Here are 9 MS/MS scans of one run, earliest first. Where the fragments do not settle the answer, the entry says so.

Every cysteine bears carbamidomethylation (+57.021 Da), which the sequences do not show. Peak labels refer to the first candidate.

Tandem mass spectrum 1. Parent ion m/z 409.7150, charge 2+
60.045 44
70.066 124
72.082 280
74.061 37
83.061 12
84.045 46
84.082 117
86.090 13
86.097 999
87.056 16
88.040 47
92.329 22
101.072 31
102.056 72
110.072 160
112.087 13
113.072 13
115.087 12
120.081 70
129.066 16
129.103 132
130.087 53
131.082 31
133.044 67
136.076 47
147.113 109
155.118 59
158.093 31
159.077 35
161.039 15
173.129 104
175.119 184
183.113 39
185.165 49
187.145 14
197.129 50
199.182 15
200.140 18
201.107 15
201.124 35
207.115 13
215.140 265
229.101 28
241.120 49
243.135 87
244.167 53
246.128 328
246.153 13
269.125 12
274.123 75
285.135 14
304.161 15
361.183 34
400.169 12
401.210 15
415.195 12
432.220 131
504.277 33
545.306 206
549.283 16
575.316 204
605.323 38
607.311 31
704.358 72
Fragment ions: 175.119 [y1 +R] | 304.161 [y2 +E] | 361.183 [y3 +G] | 432.220 [y4 +A] | 545.306 [y5 +I] | 274.123 [b2 +CL] | 158.093 [y1-NH3] | 415.195 [y4-NH3] | 133.044 [a1] | 246.128 [a2] | 101.072 [internal AG-CO] | 129.066 [internal AG] | 84.045 [imm(E-H2O)] | 86.097 [imm(L/I)] | 102.056 [imm(E)] | 112.087 [imm(R-NH3)]
Possible identities:
1. CLIAGER, 0.99

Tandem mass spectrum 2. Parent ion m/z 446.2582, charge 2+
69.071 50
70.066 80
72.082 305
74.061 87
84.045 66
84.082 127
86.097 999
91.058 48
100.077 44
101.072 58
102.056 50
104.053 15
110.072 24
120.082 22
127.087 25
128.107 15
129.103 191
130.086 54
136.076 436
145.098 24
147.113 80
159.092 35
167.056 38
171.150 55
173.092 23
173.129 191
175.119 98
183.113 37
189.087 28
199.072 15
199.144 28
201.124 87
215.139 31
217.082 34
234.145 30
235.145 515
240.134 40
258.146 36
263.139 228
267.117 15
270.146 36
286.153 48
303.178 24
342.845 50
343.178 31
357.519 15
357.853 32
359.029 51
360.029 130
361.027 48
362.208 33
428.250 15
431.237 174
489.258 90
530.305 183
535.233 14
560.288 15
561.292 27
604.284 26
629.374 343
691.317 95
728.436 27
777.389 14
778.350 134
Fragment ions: 175.119 [y1 +R] | 303.178 [y2 +Q] | 431.237 [y4 +GA] | 530.305 [y5 +V] | 629.374 [y6 +V] | 728.436 [y7 +V] | 263.139 [b2 +YV] | 362.208 [b3 +V] | 286.153 [y2-NH3] | 235.145 [a2] | 171.150 [internal VV-CO] | 199.144 [internal VV] | 72.082 [imm(V)] | 84.045 [imm(Q-NH3)] | 101.072 [imm(Q)] | 136.076 [imm(Y)]
Possible identities:
1. YVVVGAQR, 0.99

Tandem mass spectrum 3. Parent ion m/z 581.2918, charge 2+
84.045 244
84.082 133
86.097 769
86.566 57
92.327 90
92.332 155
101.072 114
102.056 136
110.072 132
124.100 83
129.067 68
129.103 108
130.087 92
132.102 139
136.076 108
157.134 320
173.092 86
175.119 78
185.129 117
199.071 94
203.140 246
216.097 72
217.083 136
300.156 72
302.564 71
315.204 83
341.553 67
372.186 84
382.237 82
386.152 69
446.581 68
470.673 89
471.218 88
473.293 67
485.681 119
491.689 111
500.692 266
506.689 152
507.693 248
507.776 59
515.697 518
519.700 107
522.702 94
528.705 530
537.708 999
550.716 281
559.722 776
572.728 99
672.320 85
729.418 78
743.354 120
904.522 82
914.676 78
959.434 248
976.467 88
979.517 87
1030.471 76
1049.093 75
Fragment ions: 132.102 [y1 +L] | 203.140 [y2 +A] | 672.320 [b6] | 743.354 [b7 +A] | 372.186 [b7^2+] | 959.434 [b9 +SE] | 1030.471 [b10 +A] | 185.129 [y2-H2O] | 471.218 [b9-H2O^2+] | 84.045 [imm(E-H2O)] | 86.097 [imm(L/I)] | 101.072 [imm(Q)] | 102.056 [imm(E)]
Possible identities:
1. RQGMAQASEAL, 0.90

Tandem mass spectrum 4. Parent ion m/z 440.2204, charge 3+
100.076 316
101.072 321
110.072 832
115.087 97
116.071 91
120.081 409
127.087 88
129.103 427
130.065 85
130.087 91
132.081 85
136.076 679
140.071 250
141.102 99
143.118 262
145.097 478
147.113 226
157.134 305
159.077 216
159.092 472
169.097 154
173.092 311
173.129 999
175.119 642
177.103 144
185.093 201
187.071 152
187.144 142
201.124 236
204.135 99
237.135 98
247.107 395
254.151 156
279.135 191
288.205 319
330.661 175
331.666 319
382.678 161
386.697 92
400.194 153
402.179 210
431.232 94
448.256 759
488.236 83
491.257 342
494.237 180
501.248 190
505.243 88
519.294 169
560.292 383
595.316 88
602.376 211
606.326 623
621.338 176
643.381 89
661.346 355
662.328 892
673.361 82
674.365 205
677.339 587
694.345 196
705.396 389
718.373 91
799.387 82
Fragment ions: 175.119 [y1 +R] | 560.292 [y4 +FHT] | 661.346 [y5 +T] | 488.236 [y8^2+ +DAQ] | 386.697 [y6-NH3^2+] | 101.072 [imm(Q)] | 110.072 [imm(H)] | 120.081 [imm(F)]
Possible identities:
1. ETLDAQTFHTR, 0.80
2. QYQVHPAFGDR at M+1, 0.05

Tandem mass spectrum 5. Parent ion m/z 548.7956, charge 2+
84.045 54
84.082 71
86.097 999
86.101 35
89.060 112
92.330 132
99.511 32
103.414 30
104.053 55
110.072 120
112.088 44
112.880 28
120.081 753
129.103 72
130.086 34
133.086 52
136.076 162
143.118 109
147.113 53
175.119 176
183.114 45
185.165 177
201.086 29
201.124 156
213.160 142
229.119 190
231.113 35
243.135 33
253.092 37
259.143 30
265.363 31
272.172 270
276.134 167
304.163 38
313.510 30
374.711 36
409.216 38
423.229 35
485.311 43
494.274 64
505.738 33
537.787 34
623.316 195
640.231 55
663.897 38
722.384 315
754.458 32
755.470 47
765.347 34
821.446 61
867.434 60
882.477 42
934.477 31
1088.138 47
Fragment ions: 175.119 [y1 +R] | 494.274 [y4 +AFT] | 623.316 [y5 +E] | 722.384 [y6 +V] | 821.446 [y7 +V] | 276.134 [b3 +AGF] | 259.143 [y2-NH3] | 304.163 [internal GFV] | 84.045 [imm(E-H2O)] | 112.088 [imm(R-NH3)] | 120.081 [imm(F)]
Possible identities:
1. AGFVVEAFTR, 0.99

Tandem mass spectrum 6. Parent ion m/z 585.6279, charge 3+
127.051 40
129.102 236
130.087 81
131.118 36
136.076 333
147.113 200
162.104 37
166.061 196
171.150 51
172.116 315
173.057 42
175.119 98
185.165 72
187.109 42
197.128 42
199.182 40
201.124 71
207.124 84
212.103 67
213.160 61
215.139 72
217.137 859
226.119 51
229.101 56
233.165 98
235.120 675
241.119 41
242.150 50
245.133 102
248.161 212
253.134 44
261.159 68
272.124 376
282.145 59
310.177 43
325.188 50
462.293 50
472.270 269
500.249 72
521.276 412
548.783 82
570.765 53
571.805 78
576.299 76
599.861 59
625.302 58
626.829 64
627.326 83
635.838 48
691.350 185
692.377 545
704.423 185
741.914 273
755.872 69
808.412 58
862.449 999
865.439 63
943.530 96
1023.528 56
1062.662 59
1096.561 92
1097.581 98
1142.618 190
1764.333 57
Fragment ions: 147.113 [y1 +K] | 310.177 [y2 +Y] | 521.276 [y4 +PN] | 862.449 [y7 +PML] | 1096.561 [y9 +PH] | 548.783 [y9^2+] | 691.350 [y12^2+ +GLD] | 755.872 [y13^2+ +E] | 245.133 [b2 +ML] | 129.102 [y1-H2O] | 130.087 [y1-NH3] | 217.137 [a2] | 325.188 [internal LPN] | 576.299 [internal PHPML] | 136.076 [imm(Y)]
Possible identities:
1. MLEGLDPHPMLPNYK, 0.99

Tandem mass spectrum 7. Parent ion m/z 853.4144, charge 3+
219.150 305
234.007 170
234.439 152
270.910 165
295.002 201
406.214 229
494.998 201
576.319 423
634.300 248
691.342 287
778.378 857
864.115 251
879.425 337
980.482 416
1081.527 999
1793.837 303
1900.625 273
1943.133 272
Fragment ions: 406.214 [y3 +CVK] | 576.319 [y5 +GL] | 691.342 [y6 +D] | 778.378 [y7 +S] | 879.425 [y8 +T] | 980.482 [y9 +T] | 1081.527 [y10 +T] | 219.150 [a2]
Possible identities:
1. VFSTLNEFVNYYTTTSDGLCVK, 0.90

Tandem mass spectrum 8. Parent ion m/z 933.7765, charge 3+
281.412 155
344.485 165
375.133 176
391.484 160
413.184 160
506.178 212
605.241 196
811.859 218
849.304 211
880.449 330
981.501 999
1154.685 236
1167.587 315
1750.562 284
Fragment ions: 880.449 [y8] | 981.501 [y9 +T] | 1167.587 [y11 +SV] | 375.133 [b3 +DMQ] | 506.178 [b4 +M] | 605.241 [b5 +V] | 413.184 [internal PWE]
Possible identities:
1. DMQMVDLQTGTPWESVTFTALGTDR, 0.90

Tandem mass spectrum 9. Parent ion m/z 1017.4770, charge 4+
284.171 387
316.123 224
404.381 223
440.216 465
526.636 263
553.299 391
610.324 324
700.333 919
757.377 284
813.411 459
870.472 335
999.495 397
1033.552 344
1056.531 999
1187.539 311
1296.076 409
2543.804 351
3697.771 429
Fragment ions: 284.171 [y2 +HK] | 700.333 [y6] | 813.411 [y7 +I] | 999.495 [y9 +SV] | 1056.531 [y10 +G] | 440.216 [b4] | 553.299 [b5 +L] | 610.324 [b6 +G] | 757.377 [b7 +F] | 870.472 [b8 +L] | 1033.552 [b9 +Y]
Possible identities:
1. DPINLGFLYWEEPDDTGHDVGPDSPLMGSVISDVDHK, 0.90

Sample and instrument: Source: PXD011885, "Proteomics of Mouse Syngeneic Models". The biological source of the sample is Mus musculus. Lysis in 100 mM sodium carbonate; 20,000 g pellet as membrane fraction solubilised in RIPA; FASP digestion with trypsin/LysC; nano-LC C18 EASY-Spray column on Q Exactive, label-free (LFQ). Experimental condition: strain: RENCA; tumor type: renal cancer; extract: membrane-enriched fraction. The peptides result from digestion with trypsin. Fragment spectra were generated by HCD and measured on Q Exactive.